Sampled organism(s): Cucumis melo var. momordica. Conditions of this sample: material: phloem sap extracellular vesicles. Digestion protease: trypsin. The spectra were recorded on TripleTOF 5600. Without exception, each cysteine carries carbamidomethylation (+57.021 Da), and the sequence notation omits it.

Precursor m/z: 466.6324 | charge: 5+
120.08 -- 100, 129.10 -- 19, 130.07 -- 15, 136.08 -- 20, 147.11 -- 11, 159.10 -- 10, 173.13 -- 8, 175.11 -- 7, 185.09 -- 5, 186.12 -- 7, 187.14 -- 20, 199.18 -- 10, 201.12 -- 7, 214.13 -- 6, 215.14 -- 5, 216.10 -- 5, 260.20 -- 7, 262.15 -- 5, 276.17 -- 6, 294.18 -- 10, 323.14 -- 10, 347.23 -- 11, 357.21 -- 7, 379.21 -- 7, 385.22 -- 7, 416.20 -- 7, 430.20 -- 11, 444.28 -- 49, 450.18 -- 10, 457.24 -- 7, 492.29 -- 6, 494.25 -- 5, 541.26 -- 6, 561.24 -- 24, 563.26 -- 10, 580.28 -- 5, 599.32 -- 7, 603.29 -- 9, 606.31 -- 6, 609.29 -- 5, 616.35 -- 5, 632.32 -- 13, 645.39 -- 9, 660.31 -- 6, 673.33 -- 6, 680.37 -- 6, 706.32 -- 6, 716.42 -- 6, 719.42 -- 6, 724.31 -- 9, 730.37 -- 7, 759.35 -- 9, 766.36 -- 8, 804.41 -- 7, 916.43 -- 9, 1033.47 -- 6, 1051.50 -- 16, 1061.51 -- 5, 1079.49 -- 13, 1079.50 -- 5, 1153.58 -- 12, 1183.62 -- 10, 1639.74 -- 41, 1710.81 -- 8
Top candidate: GRTDKDGWYPPGHGDVFPSLK
Confidence in the match: 99%
PTMs: none | Mass error: -1.3 ppm | From protein: UTP--glucose-1-phosphate uridylyltransferase (E5676_scaffold451G001650, A0A5D3BPF1) | Location: 187-207 | Observed mass: 2328.126 Da | Residues the ladder does not order: G1-D4, K5-D6, G7-W8, P11-D15
Peak assignments: 120.08: imm. F, 444.28: y4+, 1639.74: b15+, 136.08: imm. Y, 129.10: y1-H2O+, 1051.50: a9+, 1079.49: b9+, 1153.58: y11+, 430.20: b4+, 347.23: y3+, 147.11: y1+, 563.26: int(PGHGDV), 916.43: b8+, 260.20: y2+, 201.12: int(SL), 673.33: b6+, 580.28: b16+++, 185.09: int(PS)